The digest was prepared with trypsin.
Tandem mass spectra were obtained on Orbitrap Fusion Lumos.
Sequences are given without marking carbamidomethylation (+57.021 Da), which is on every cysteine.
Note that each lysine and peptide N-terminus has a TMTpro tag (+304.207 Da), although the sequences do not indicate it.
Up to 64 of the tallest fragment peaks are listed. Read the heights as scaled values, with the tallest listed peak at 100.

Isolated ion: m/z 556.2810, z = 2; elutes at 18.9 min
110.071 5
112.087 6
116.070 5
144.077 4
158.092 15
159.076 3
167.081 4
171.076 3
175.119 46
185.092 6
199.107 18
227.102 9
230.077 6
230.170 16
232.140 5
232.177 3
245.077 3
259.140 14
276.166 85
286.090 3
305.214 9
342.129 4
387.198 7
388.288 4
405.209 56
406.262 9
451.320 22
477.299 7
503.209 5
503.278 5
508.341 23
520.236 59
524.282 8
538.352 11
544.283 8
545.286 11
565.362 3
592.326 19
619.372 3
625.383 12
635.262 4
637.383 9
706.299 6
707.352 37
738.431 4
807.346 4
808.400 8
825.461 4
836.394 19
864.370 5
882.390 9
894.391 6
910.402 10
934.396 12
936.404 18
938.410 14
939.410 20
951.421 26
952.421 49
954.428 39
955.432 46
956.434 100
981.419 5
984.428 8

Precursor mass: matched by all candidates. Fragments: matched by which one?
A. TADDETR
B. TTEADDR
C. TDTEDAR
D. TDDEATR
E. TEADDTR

Option A: TADDETR. Matching b and y ions: 11 for A, 3 for B, 3 for C, 5 for D and 5 for E.

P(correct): 99%
Assigned peaks: 276.166 (y2), 520.236 (y4), 405.209 (y3), 175.119 (y1), 707.352 (b4), 592.326 (b3), 836.394 (b5), 158.092 (y1-17), 259.140 (y2-17), 305.214 (cleaved tag), 406.262 (b1), 808.400 (a5), 387.198 (y3-18), 477.299 (b2), 112.087 (Imm-R-17), 706.299 (y6), 503.209 (y4-17), 635.262 (y5)